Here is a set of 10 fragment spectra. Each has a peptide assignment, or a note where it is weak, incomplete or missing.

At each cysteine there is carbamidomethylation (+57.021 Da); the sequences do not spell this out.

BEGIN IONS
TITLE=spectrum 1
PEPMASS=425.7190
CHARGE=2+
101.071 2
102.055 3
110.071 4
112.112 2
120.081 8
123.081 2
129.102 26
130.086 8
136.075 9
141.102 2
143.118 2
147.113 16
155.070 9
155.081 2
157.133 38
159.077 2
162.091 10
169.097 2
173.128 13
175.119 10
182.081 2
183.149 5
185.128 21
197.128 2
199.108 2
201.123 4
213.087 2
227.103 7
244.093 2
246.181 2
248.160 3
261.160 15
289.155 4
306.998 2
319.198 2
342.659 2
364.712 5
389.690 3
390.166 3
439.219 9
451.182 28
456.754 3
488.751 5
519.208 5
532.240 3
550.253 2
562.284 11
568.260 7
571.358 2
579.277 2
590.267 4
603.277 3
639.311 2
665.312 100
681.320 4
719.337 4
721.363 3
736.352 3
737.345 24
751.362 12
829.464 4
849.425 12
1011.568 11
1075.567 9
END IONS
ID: not identified
Precursor neutral mass: 849.423 Da

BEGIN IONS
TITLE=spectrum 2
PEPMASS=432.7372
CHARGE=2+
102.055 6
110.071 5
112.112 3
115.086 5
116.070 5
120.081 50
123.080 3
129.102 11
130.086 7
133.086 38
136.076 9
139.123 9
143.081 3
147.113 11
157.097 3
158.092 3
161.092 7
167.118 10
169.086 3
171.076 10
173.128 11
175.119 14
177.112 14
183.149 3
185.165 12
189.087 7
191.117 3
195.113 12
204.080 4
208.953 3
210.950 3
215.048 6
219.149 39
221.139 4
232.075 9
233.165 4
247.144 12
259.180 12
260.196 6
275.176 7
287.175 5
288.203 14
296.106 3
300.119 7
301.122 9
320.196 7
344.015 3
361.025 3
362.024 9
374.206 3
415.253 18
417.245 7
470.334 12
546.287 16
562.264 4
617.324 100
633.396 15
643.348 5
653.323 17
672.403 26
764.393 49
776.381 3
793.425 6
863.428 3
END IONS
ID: VFAEELR with an M+1 precursor (99%)
Monoisotopic mass: 862.4549 Da | Share of listed intensity explained: 43% | Precursor neutral mass: 863.460 Da (M+1 peak)
Ion assignments:
mz,ion
102.055,immonium E
120.081,immonium F
158.092,y1-NH3
175.119,y1
219.149,a2
247.144,b2
288.203,y2
417.245,y3
546.287,y4
617.324,y5
764.393,y6

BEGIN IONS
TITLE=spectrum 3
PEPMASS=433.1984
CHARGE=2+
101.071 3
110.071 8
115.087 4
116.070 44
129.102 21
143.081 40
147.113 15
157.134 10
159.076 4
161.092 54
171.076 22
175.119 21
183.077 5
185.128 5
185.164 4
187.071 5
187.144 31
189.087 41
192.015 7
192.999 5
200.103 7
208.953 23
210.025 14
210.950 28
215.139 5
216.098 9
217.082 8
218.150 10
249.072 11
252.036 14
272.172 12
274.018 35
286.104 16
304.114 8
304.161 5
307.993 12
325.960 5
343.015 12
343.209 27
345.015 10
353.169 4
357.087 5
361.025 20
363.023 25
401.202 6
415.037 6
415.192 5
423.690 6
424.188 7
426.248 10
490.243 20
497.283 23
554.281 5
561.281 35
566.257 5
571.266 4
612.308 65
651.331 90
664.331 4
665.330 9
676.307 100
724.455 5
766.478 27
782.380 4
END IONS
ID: STDAM[+15.9949]APR with an M+1 precursor (99%)
Monoisotopic mass: 863.3807 Da | Share of listed intensity explained: 42% | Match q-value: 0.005 | Precursor neutral mass: 864.382 Da (M+1 peak)
Ion assignments:
mz,ion
161.092,a2
171.076,b2-H2O
175.119,y1
189.087,b2
272.172,y2
286.104,b3-H2O
304.114,b3
343.209,y3
423.690,parent-H2O++
424.188,parent-NH3++
426.248,y4-CH4SO
490.243,y4
497.283,y5-CH4SO
561.281,y5
612.308,y6-CH4SO
676.307,y6

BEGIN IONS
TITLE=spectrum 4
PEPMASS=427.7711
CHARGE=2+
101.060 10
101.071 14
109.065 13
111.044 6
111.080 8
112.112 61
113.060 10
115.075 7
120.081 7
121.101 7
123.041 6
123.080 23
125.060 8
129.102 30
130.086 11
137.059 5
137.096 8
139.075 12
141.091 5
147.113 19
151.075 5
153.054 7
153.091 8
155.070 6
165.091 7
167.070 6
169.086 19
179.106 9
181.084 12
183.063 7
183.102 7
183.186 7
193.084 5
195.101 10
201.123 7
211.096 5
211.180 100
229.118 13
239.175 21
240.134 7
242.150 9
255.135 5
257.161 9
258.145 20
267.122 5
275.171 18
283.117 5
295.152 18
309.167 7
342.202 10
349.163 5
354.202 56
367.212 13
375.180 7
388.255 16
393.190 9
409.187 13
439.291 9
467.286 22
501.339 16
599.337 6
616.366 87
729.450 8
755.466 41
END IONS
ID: [+26.0157]-VLDILQK (40%); alternatively [+26.0157]-VIDLLQK (40%); alternatively another sequence or form (20%)
Precursor neutral mass: 853.528 Da
Ion assignments, assuming the first:
mz,ion
101.071,immonium Q
129.102,y1-H2O
130.086,y1-NH3
147.113,y1
201.123,internal LD-CO
211.180,a2
229.118,internal LD
239.175,b2
242.150,internal LQ
257.161,y2-H2O
258.145,y2-NH3
275.171,y2
342.202,internal LDI
354.202,b3
388.255,y3
439.291,a4
467.286,b4
501.339,y4
599.337,y5-NH3
616.366,y5
729.450,y6

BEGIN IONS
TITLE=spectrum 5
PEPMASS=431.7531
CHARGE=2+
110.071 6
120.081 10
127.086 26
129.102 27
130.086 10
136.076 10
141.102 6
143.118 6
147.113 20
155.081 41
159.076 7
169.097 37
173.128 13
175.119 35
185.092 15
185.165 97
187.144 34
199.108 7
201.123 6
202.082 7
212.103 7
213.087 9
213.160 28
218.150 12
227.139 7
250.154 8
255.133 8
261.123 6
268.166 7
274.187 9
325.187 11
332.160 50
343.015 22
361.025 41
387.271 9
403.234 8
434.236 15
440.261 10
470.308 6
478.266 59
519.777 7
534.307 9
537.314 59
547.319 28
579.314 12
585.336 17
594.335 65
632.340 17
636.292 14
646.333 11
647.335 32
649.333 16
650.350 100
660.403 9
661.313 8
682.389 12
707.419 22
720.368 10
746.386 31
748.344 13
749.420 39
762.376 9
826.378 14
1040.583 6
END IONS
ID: GPLGPPPAR with an M+1 precursor (90%)
Monoisotopic mass: 860.4868 Da | Share of listed intensity explained: 22% | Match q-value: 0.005 | Precursor neutral mass: 861.492 Da (M+1 peak)
Ion assignments:
mz,ion
127.086,a2
155.081,b2
175.119,y1
250.154,b3-H2O
268.166,b3
325.187,b4
440.261,y4
537.314,y5
594.335,y6
707.419,y7
Probably co-isolated: IVATPYAK/2 at m/z 431.76, with y1 147.113, b2 213.160, y2 218.150, y4 478.266, y5 579.314, y6 650.350, y7 749.420

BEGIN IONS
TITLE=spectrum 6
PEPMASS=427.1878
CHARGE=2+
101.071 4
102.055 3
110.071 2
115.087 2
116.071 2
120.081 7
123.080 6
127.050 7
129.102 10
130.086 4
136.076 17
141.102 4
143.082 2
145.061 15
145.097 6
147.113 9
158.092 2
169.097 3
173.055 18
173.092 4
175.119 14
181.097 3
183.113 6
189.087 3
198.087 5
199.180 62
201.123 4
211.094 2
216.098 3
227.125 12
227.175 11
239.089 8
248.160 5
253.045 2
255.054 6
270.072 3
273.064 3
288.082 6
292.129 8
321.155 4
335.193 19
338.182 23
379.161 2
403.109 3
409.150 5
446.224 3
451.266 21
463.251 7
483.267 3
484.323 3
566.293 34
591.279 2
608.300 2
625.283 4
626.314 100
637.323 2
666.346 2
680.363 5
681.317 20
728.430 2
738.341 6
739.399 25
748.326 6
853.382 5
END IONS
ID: GDDDLYR (60%); alternatively DGDDLYR (20%); alternatively another sequence or form (20%)
Precursor neutral mass: 852.361 Da
Ion assignments, assuming the first:
mz,ion
136.076,immonium Y
145.061,a2
158.092,y1-NH3
173.055,b2
175.119,y1
270.072,b3-H2O
288.082,b3
321.155,y2-NH3
338.182,y2
403.109,b4
451.266,y3
566.293,y4
681.317,y5

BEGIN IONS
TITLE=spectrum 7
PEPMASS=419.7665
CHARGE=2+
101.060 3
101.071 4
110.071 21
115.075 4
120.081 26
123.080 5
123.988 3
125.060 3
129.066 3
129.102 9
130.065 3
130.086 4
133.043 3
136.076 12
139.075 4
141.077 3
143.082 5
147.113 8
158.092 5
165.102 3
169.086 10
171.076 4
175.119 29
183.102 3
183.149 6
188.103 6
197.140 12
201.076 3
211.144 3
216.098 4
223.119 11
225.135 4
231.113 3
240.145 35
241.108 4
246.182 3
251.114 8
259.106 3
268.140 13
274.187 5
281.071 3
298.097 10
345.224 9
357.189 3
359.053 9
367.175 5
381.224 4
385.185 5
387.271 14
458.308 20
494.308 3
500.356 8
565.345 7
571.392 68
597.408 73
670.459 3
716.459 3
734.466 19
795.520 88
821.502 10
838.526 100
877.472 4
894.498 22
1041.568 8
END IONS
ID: [+26.0157]-RTPIAVR (15%); alternatively [+26.0157]-RTPLAVR (15%); alternatively another sequence or form (70%)
Precursor neutral mass: 837.518 Da
Ion assignments, assuming the first:
mz,ion
158.092,y1-NH3
175.119,y1
274.187,y2
345.224,y3
381.224,b3
458.308,y4
494.308,b4
565.345,b5
838.526,parent

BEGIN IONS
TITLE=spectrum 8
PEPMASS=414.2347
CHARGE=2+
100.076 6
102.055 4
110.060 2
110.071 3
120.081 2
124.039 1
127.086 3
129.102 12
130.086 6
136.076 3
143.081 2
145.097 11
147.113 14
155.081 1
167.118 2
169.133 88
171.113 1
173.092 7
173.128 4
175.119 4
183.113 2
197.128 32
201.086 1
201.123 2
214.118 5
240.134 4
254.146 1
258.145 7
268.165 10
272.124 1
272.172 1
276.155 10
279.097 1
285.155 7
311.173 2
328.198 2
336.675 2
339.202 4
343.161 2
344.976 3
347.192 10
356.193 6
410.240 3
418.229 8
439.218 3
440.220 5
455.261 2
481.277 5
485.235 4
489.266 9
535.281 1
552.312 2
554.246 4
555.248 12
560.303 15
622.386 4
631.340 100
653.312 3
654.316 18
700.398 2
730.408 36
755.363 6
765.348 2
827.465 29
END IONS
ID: PVNVEAAK (60%); alternatively another sequence or form (40%)
Precursor neutral mass: 826.455 Da
Ion assignments:
mz,ion
102.055,immonium E
129.102,y1-H2O
130.086,y1-NH3
143.081,internal AA
147.113,y1
169.133,a2
173.092,internal EA-CO
197.128,b2
201.086,internal EA
201.123,y2-NH3
214.118,internal VN
272.124,internal EAA
311.173,b3
343.161,internal NVE
410.240,b4
418.229,y4
631.340,y6
730.408,y7
827.465,parent

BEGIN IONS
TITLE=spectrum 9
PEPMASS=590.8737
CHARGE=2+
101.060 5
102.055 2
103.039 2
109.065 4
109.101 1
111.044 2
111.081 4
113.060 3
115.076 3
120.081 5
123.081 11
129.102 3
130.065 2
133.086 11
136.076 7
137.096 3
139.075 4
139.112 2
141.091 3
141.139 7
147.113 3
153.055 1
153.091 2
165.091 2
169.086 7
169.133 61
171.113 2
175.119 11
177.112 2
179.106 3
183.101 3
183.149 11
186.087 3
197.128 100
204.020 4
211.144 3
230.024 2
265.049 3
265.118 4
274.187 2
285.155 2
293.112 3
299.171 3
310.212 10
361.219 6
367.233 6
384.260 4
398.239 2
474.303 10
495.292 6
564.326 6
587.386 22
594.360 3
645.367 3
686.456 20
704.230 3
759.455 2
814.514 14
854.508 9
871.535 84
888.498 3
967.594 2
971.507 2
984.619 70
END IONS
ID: [+26.0157]-VAIGQVLLSVR (85%); alternatively another sequence or form (15%)
Monoisotopic mass: 1179.7339 Da | Share of listed intensity explained: 74% | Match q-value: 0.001 | Precursor neutral mass: 1179.733 Da
Ion assignments:
mz,ion
169.133,a2
171.113,internal IG
175.119,y1
186.087,internal GQ
197.128,b2
274.187,y2
285.155,internal GQV
299.171,internal IGQ
310.212,b3
361.219,y3
367.233,b4
398.239,internal IGQV
474.303,y4
495.292,b5
587.386,y5
594.360,b6
686.456,y6
814.514,y7
854.508,y8-NH3
871.535,y8
967.594,y9-NH3
984.619,y9

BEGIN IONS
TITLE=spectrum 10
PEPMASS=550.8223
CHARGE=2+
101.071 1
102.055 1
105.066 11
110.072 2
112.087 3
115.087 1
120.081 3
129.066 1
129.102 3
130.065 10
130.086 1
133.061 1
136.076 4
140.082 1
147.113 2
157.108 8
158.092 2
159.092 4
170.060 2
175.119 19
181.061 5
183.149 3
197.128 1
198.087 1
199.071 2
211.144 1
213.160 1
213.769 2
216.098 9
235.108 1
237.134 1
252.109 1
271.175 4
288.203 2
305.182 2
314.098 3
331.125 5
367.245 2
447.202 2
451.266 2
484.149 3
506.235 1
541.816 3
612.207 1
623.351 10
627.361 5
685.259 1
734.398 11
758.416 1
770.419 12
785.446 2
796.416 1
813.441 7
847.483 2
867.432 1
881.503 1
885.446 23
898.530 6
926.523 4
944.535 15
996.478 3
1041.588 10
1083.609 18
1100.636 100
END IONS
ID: RPIPYWIR (99%)
Monoisotopic mass: 1099.6291 Da | Share of listed intensity explained: 59% | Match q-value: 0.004 | Precursor neutral mass: 1099.630 Da | Specificity: one end was not made by the enzyme
Ion assignments:
mz,ion
112.087,immonium R-NH3
136.076,immonium Y
157.108,y1-H2O
158.092,y1-NH3
159.092,immonium W
175.119,y1
237.134,b2-NH3
271.175,y2-NH3
288.203,y2
305.182,b5-H2O++
367.245,b3
447.202,internal PYW
541.816,parent-H2O++
627.361,b5
734.398,y5
770.419,internal PIPYWI
785.446,a6
796.416,b6-NH3
813.441,b6
847.483,y6
898.530,a7
926.523,b7
944.535,y7
1100.636,parent

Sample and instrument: Organism of origin: Nicotiana benthamiana. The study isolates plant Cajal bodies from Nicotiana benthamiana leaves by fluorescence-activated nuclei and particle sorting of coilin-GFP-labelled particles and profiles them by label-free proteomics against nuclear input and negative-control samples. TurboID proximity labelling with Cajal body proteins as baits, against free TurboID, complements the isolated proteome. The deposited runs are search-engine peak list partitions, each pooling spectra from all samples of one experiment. Cleavage enzyme: trypsin. Note that fragments of known charge are reported as if singly charged.